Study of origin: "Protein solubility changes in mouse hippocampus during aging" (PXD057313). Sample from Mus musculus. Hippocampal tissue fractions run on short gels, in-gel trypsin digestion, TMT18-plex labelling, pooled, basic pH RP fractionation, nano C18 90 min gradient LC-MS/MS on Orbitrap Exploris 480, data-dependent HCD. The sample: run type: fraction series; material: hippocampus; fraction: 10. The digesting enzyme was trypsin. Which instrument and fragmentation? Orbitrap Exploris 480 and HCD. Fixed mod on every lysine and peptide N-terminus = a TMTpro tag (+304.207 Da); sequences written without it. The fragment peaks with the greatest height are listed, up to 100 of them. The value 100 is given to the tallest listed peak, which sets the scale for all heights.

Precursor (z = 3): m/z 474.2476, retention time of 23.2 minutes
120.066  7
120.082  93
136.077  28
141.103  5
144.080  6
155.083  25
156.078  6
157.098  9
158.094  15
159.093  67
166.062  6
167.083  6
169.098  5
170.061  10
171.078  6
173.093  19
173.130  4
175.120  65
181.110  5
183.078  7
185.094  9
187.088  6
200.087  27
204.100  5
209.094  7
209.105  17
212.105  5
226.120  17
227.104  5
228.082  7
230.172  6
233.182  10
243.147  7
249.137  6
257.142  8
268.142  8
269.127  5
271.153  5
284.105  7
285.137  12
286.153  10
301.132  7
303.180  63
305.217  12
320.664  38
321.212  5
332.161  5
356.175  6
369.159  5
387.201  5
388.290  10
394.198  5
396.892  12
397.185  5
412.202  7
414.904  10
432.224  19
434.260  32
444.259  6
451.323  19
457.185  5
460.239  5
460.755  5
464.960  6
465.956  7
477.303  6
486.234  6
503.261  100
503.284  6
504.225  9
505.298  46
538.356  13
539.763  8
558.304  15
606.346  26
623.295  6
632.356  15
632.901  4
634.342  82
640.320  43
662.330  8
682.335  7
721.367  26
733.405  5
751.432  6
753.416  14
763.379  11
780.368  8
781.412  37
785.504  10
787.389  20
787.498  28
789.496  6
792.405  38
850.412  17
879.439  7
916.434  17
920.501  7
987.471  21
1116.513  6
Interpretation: EAEFHAEQR (secure)
Modifications: only the fixed ones | Mass error: +10.0 ppm | Backbone bonds with an ion: 8 of 8 | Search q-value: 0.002 | Protein match: Protein unc-79 homolog (Unc79, Q0KK59) | Position in protein: 455-463 | Protein's organism: Mus musculus | Measured neutral mass: 1419.721 Da | Order taken from the database: none
Explained peaks: 120.082 -> F immonium, 158.094 -> y1-NH3, 175.120 -> y1, 181.110 -> internal-HA-CO, 209.105 -> internal-HA, 257.142 -> internal-FH-CO, 285.137 -> internal-FH, 286.153 -> y2-NH3, 303.180 -> y2, 305.217 -> cleaved tag, 320.664 -> y5^2+, 356.175 -> internal-FHA, 394.198 -> y6^2+, 432.224 -> y3, 434.260 -> b1, 477.303 -> a2, 486.234 -> y4-NH3, 503.261 -> y4, 505.298 -> b2, 606.346 -> a3, 623.295 -> y5-NH3, 634.342 -> b3, 640.320 -> y5, 753.416 -> a4, 781.412 -> b4, 787.389 -> y6, 916.434 -> y7, 987.471 -> y8